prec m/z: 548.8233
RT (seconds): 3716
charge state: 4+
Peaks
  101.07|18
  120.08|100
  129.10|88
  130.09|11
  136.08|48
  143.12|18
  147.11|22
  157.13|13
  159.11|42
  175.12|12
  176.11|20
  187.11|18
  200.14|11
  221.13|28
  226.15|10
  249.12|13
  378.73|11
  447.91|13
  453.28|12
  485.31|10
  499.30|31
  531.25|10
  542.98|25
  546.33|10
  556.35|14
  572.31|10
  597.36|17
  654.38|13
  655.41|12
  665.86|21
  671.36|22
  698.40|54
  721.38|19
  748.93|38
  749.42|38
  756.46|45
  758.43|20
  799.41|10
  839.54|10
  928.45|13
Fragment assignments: immonium Q = 101.07, immonium F = 120.08, y_1-H2O+ = 129.10, y_1-NH3+ = 130.09, y_1+ = 147.11, y_3++ = 159.11, b_2+ = 200.14, y_7++ = 378.73, b_5+ = 453.28, b_9++ = 499.30, y_5+ = 546.33, b_11++ = 597.36, b_12++ = 654.38, y_7+ = 756.46, b_14-NH3++ = 758.43
Putative peptide: KAPGVIFRQPVNQPLQTGLK via the M+1 peak
Assignment confidence: 0.70
Close rivals: KAPGVIFRQPVNEPLQTGIK - 0.20

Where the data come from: enzyme=trypsin. These are HCD spectra acquired on Orbitrap Exploris 480.